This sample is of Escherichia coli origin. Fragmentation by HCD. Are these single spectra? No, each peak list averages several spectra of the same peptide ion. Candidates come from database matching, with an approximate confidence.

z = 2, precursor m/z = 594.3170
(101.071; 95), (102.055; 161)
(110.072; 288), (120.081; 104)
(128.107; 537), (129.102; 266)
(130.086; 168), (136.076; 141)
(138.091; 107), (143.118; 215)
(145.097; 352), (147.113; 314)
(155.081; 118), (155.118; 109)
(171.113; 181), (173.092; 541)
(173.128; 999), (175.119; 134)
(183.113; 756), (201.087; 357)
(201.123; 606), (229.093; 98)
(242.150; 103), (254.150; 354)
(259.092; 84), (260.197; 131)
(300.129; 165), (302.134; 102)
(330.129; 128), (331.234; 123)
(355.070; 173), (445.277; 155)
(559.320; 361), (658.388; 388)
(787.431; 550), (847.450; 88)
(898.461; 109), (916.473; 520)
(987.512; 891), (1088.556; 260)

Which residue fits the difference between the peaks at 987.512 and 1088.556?
Delta = 101.044; match: threonine (T) (residue mass 101.048).

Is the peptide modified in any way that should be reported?
No, there is none to report.

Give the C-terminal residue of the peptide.
Lysine, written K.

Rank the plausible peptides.
  VTAEEVNNALK: 99%

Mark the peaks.
147.113 is y1 +K, 260.197 is y2 +L, 331.234 is y3 +A, 445.277 is y4 +N, 559.320 is y5 +N, 658.388 is y6 +V, 787.431 is y7 +E, 916.473 is y8 +E, 987.512 is y9 +A, 1088.556 is y10 +T, 201.123 is b2 +VT, 129.102 is y1-H2O, 130.086 is y1-NH3, 898.461 is y8-H2O, 183.113 is b2-H2O, 254.150 is b3-H2O, 173.128 is a2, 145.097 is internal-TA-CO, 155.081 is internal-TA-H2O, 173.092 is internal-TA, 201.087 is internal-AE, 229.093 is internal-NN, 259.092 is internal-EE, 300.129 is internal-NNA, 302.134 is internal-TAE, 330.129 is internal-AEE, 102.055 is immonium E

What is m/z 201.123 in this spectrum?
Identity of m/z 201.123: b2 - the first 2 residues (VT), charge 1+.